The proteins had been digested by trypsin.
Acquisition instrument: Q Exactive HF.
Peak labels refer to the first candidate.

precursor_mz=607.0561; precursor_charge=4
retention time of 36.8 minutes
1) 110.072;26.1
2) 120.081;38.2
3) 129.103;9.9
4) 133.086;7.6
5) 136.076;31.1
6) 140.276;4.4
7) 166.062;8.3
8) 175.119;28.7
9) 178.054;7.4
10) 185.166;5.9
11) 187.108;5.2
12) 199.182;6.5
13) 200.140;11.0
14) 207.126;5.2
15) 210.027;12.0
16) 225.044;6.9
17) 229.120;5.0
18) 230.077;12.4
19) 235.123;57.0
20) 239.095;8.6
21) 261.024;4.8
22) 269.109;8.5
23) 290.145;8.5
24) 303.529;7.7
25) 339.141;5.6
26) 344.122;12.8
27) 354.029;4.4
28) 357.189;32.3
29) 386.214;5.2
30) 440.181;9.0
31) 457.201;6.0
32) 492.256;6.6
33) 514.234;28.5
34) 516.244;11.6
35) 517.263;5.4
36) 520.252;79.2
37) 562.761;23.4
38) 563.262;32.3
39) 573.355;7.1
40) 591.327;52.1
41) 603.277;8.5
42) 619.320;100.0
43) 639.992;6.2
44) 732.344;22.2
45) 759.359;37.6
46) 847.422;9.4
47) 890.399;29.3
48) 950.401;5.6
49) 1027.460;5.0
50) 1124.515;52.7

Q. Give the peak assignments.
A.
175.119 → y1 +R
290.145 → y2 +D
516.244 → y4 +PE
603.277 → y5 +S
759.359 → y7 +GV
890.399 → y8 +M
1027.460 → y9 +H
514.234 → y9++
1124.515 → y10 +P
562.761 → y10++
357.189 → b3 +RAE
520.252 → b4 +Y
619.320 → b5 +V
847.422 → b7 +ID
492.256 → a4
591.327 → a5
187.108 → int VS
229.120 → int ID
230.077 → int DN
269.109 → int HM
344.122 → int DNN
457.201 → int IDNN
110.072 → imm(H)
136.076 → imm(Y)
563.262 → y10++ iso1

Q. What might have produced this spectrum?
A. RAEYVIDNNLLPHMGVSPEDR
Conf.: 99%